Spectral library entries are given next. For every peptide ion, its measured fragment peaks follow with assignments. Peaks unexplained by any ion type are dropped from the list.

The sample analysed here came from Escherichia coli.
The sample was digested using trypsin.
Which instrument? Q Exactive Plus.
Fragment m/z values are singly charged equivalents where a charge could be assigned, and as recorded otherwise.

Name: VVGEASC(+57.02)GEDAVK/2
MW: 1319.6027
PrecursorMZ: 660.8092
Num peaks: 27
130.09 10 y1-NH3+
141.07 10 internal-AS-H2O
147.11 38 y1+
157.10 17 internal-VG
159.08 19 internal-AS
171.15 662 a2+
187.07 69 internal-GE
199.14 291 b2+
256.16 88 b3+
258.11 51 internal-GEA
286.14 37 internal-VGE
317.22 22 y3+
357.18 30 internal-VGEA
357.21 34 a4+
385.21 42 b4+
389.67 10 y7++
432.25 31 y4+
433.19 12 y8++
468.71 17 y9++
618.31 80 y6+
778.33 83 y7+
865.37 230 y8+
936.41 346 y9+
1065.44 60 y10+
1104.45 34 y11-H2O+
1122.47 999 y11+
1221.54 107 y12+
Posterior probability: 99%

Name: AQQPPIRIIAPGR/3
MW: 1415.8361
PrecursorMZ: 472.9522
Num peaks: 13
101.07 57 imm Q
175.12 32 y1+
183.08 100 b2-NH3+
200.10 122 b2+
227.18 72 internal-II
329.19 13 y3+
400.23 24 y4+
536.83 48 y10-NH3++
992.64 105 y9+
1089.69 999 y10+
1200.72 139 y11-NH3+
1217.75 663 y11+
1328.78 104 y12-NH3+
Posterior probability: 99%